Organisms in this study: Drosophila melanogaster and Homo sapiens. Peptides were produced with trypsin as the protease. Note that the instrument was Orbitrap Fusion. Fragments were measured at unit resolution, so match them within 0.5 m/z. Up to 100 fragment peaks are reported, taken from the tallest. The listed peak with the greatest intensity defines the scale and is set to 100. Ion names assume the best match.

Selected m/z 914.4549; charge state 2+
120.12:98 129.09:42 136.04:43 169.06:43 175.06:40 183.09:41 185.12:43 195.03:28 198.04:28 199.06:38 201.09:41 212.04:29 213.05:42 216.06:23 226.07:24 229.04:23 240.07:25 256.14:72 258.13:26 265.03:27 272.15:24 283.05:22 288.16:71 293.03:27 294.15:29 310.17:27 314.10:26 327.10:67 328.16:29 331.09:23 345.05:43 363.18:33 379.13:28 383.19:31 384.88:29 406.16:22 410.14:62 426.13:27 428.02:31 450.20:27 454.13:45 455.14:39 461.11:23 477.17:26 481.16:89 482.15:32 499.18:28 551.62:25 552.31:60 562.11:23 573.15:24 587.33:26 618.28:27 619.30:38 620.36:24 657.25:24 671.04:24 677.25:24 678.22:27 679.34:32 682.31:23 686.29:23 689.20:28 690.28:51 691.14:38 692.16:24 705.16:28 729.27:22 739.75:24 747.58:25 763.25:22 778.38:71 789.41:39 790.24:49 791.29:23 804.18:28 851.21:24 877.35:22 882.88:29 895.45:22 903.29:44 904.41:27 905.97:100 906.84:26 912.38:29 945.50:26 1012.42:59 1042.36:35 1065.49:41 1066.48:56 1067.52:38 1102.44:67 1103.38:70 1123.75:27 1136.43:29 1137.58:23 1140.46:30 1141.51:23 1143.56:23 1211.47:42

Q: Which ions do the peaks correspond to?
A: 120.12 (imm. F); 136.04 (imm. Y); 175.06 (y_1); 198.04 (b_2-H2O); 199.06 (b_2-NH3); 216.06 (b_2); 363.18 (b_3); 461.11 (y_4); 562.11 (y_5); 573.15 (b_5-H2O); 619.30 (y_6); 690.28 (y_7); 763.25 (b_7); 789.41 (y_8); 1065.49 (y_10); 1136.43 (y_11); 1137.58 (y_11+i)

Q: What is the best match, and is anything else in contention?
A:
* QSFPMTAYIVAGTQASR, 98%